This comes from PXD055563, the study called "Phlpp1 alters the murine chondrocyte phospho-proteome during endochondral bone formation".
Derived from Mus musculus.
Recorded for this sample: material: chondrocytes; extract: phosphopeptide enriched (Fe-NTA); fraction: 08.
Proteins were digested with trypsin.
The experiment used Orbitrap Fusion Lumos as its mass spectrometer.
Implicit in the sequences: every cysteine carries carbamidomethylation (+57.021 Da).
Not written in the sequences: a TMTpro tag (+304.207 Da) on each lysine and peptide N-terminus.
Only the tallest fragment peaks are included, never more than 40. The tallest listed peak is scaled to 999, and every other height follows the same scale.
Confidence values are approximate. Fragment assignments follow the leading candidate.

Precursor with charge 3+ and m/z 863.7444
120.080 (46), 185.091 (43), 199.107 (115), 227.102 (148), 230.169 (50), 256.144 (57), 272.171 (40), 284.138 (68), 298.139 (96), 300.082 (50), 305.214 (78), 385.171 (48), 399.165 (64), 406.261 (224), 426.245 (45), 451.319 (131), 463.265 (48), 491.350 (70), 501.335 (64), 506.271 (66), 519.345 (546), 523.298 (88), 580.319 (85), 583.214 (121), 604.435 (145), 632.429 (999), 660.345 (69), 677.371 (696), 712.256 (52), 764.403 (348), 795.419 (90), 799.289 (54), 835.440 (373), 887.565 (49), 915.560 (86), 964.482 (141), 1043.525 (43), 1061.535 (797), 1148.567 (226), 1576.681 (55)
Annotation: int. SP at 185.091 | int. PE-CO at 199.107 | int. PE at 227.102 | int. PW-CO at 256.144 | y2 at 272.171 | int. PW at 284.138 | int. PEA at 298.139 | cleaved tag at 305.214 | int. SPEA at 385.171 | int. PWD at 399.165 | b1 at 406.261 | y4 at 426.245 | a2 at 491.350 | b2-H2O at 501.335 | y5-NH3 at 506.271 | b2 at 519.345 | y5 at 523.298 | y6 at 580.319 | a3 at 604.435 | b3 at 632.429 | y7-NH3 at 660.345 | y7 at 677.371 | y8 at 764.403 | y9 at 835.440 | a5 at 887.565 | b5 at 915.560 | y10 at 964.482 | y11-H2O at 1043.525 | y11 at 1061.535 | y12 at 1148.567 | y16-H3PO4 at 1576.681
Candidate: TLLPWDS(ph)DESPEASPGPPGPR
Assignment confidence: 0.90
Other possibilities: TLLPWDSDES(ph)PEASPGPPGPR, probability 0.05
PTMs: phosphorylation on S7
Chemical formula: C105[13C]7H171N26[15N]2O40P
Explained intensity: 90%
Cleavages seen: 14 of 20
Neutral mass: 2588.211 Da
Residues the ladder does not order: P4-W5, D6-E9, P18-G19, P20-R21